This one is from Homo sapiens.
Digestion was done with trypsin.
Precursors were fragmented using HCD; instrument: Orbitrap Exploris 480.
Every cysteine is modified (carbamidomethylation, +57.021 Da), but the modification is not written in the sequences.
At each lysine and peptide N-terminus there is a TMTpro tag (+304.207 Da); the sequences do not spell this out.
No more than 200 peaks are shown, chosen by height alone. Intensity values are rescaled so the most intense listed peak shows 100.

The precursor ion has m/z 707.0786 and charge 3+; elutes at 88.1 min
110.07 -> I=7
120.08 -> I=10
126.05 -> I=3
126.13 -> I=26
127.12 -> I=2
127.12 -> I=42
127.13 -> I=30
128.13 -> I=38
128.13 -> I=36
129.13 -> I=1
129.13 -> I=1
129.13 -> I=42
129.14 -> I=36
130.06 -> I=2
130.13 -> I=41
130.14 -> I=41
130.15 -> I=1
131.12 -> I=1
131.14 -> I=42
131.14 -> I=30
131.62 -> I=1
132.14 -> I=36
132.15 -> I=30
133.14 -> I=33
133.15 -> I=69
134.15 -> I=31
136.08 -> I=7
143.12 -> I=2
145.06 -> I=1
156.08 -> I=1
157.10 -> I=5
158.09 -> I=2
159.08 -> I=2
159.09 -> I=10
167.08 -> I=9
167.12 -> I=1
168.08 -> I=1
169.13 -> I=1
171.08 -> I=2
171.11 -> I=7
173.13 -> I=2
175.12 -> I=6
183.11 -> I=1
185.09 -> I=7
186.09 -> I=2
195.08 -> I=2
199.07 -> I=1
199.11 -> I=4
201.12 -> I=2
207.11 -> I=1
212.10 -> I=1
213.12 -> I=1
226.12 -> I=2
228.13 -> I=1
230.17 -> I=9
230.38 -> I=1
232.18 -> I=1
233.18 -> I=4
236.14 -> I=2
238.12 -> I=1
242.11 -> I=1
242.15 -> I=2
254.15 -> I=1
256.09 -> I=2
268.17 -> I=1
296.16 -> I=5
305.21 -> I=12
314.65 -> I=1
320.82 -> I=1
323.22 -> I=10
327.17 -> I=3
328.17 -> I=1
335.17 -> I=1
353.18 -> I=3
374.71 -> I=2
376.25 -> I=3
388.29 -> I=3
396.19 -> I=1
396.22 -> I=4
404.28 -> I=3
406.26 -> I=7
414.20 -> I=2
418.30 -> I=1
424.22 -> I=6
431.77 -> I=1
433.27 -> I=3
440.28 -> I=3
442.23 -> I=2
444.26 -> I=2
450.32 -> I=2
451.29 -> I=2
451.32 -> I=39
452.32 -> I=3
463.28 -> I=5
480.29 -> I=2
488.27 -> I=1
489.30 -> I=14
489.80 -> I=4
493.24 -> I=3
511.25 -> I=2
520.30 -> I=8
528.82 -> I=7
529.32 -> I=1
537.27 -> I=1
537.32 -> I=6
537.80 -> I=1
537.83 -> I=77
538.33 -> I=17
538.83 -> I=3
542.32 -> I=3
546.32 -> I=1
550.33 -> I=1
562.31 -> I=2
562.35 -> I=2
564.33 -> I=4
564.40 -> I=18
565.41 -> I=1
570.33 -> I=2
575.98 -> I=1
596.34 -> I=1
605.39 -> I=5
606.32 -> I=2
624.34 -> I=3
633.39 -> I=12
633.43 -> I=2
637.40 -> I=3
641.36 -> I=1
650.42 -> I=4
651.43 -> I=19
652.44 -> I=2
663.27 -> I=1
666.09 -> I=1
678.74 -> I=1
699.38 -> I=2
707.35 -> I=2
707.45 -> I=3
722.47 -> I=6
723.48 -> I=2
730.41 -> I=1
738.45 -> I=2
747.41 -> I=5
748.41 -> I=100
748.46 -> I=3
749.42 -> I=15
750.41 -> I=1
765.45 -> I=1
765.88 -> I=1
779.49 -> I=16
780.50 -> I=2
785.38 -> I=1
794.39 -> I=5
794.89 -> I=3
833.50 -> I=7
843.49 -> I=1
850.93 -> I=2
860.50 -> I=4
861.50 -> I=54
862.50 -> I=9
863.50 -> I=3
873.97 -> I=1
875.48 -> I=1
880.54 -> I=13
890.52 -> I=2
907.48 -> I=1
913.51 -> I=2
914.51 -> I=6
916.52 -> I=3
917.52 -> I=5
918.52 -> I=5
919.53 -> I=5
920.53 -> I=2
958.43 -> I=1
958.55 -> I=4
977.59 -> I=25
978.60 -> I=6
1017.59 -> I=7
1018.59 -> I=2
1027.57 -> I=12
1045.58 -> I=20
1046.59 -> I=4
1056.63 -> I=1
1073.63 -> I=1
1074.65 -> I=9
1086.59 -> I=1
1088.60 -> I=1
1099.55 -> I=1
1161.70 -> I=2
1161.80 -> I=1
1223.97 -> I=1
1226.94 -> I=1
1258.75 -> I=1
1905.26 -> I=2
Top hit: TGGLDLPSPPTGASLK - 99%
Modifications: only the fixed ones
Calculated mass: 2118.2182 Da
From protein: Procollagen C-endopeptidase enhancer 1 (PCOLCE, Q15113)
Protein's organism: Homo sapiens
Measured neutral mass: 2118.214 Da
Stretches of unproven order: none
Matched peaks: 748.41 b5; 537.83 y8(2+); 133.15 tag reporter; 861.50 b6; 131.14 tag reporter; 129.13 tag reporter; 127.12 tag reporter; 130.14 tag reporter; 130.13 tag reporter; 451.32 y1; 128.13 tag reporter; 129.14 tag reporter; 128.13 tag reporter; 132.14 tag reporter; 133.14 tag reporter; 134.15 tag reporter; 127.13 tag reporter; 131.14 tag reporter; 132.15 tag reporter; 126.13 tag reporter; 977.59 y7; 1045.58 b8; 651.43 y3; 564.40 y2; 538.33 y8(2+) isotope; 779.49 y5; 749.42 b5 isotope; 489.30 y7(2+); 880.54 y6; 633.39 b4; 1027.57 b8-18; 305.21 tag ion; 862.50 b6 isotope; 1074.65 y8; 167.08 internal PS-18; 520.30 b3; 528.82 y8-18(2+); 833.50 a6; 185.09 internal PS; 406.26 b1; 1017.59 a8; 171.11 internal GL; 722.47 y4; 424.22 internal PPTGA; 978.60 y7 isotope; 605.39 a4; 463.28 b2; 157.10 internal PS-28; 296.16 internal PPT; 1046.59 b8 isotope; 489.80 y7(2+) isotope; 199.11 internal PT; 958.55 b7; 452.32 y1 isotope; 863.50 b6 2nd isotope; 327.17 internal PTGA; 538.83 y8(2+) 2nd isotope; 353.18 internal PPTG; 780.50 y5 isotope; 511.25 internal PPTGAS; 652.44 y3 isotope; 127.12 tag reporter; 159.08 internal TG; 414.20 internal PTGAS; 143.12 internal GL-28; 480.29 y7-18(2+); 723.48 y4 isotope; 633.43 y3-18; 201.12 internal SL; 1018.59 a8 isotope; 173.13 internal SL-28; 431.77 y6-18(2+); 228.13 internal GGL; 537.27 internal PSPPTG; 529.32 y8-18(2+) isotope; 750.41 b5 2nd isotope; 565.41 y2 isotope; 1056.63 y8-18; 730.41 b5-18; 843.49 b6-18; 183.11 internal SL-18; 130.15 tag reporter; 328.17 internal PTGA isotope; 129.13 tag reporter; 168.08 internal PS-18 isotope; 129.13 tag reporter